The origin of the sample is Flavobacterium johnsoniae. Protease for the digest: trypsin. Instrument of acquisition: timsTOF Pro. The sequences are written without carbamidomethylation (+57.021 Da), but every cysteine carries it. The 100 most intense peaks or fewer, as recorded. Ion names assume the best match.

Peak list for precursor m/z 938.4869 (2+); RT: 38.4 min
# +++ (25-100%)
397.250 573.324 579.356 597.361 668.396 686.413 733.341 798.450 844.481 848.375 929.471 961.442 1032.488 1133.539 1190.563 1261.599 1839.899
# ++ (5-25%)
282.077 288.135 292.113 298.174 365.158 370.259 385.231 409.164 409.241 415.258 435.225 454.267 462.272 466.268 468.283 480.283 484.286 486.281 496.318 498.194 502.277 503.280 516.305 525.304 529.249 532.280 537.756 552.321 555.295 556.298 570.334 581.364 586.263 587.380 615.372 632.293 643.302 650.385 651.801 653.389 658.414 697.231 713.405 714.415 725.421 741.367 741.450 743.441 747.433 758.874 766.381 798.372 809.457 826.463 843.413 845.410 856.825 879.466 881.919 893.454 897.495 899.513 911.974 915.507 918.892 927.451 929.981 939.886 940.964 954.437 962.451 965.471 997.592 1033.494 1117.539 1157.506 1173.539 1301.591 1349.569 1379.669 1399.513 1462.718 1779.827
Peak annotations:
| m/z | ion |
|---|---|
| 733.34 | y6 |
| 848.38 | y7 |
| 961.44 | y8 |
| 1032.49 | y9 |
| 1133.54 | y10 |
| 1190.56 | y11 |
| 1261.60 | y12 |
| 415.26 | b4 |
| 516.31 | b5 |
| 615.37 | b6 |
| 686.41 | b7 |
| 743.44 | b8 |
| 844.48 | b9 |
| 915.51 | b10 |
| 1173.54 | y11-17 |
| 298.17 | b3-18 |
| 397.25 | b4-18 |
| 597.36 | b6-18 |
| 668.40 | b7-18 |
| 725.42 | b8-18 |
| 826.46 | b9-18 |
| 897.50 | b10-18 |
| 587.38 | a6 |
| 658.41 | a7 |
| 929.47 | p-18^2+ |
| 929.98 | p-18^2+ isotope |
| 962.45 | y8 isotope |
| 1033.49 | y9 isotope |
Potential peptides:
1. ITTVTVAGTAIDCLNNGR [99%]
Calculated mass: 1874.9520 Da | Error: +3.9 ppm | Share of listed intensity explained: 53% | Bonds covered: 9 of 17 | Protein: SprB (sprB, A1E5U5) | Taxon: Flavobacterium johnsoniae | Neutral mass: 1874.959 Da